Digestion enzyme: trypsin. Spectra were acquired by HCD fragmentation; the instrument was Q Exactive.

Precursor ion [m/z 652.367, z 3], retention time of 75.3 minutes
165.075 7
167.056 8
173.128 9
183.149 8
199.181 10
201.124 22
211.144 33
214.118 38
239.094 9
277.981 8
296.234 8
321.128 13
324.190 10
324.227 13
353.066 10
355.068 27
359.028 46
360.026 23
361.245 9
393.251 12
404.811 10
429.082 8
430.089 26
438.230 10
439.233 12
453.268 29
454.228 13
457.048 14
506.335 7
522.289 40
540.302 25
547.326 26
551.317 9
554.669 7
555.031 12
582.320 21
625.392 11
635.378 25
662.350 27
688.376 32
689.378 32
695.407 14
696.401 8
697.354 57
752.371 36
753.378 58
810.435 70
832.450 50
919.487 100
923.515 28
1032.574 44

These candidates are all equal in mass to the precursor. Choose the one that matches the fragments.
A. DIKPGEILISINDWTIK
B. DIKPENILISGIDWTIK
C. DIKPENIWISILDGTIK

Candidate B: DIKPENILISGIDWTIK.

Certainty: 0.99
Annotated peaks: 919.487: y8; 810.435: b7; 697.354: b6; 832.450: y7; 1032.574: y9; 923.515: b8; 662.350: y5; 547.326: y4; 201.124: a2; 582.320: b11-NH3 2+; 454.228: PENI internal; 361.245: y3